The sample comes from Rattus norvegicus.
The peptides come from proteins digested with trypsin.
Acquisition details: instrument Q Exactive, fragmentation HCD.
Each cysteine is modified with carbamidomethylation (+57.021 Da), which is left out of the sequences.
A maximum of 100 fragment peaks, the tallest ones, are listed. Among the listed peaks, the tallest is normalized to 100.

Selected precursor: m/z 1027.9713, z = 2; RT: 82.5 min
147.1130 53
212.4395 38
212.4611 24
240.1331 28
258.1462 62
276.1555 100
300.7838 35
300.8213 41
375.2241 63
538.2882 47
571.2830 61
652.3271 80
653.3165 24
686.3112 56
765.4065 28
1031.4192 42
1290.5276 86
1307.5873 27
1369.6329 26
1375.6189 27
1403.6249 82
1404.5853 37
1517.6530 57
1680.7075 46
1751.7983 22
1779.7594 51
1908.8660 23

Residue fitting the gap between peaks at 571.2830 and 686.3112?
Peak-to-peak difference 115.0282; matches aspartate (D), residue mass 115.0269.

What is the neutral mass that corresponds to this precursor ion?
Subtract 1.00728 from the m/z and multiply the result by 2: 2053.928 Da.

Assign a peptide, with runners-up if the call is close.
LRGEDDESECVINYVEK
Conf.: high
Close rivals: none close

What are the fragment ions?
147.1130 y1
258.1462 y2-H2O
276.1555 y2
375.2241 y3
538.2882 y4
571.2830 b5
652.3271 y5
686.3112 b6
1031.4192 b9
1290.5276 b11
1369.6329 y11
1517.6530 b13
1680.7075 b14

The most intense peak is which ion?
Identity of m/z 276.1555: y2 - the last 2 residues (EK), charge 1+.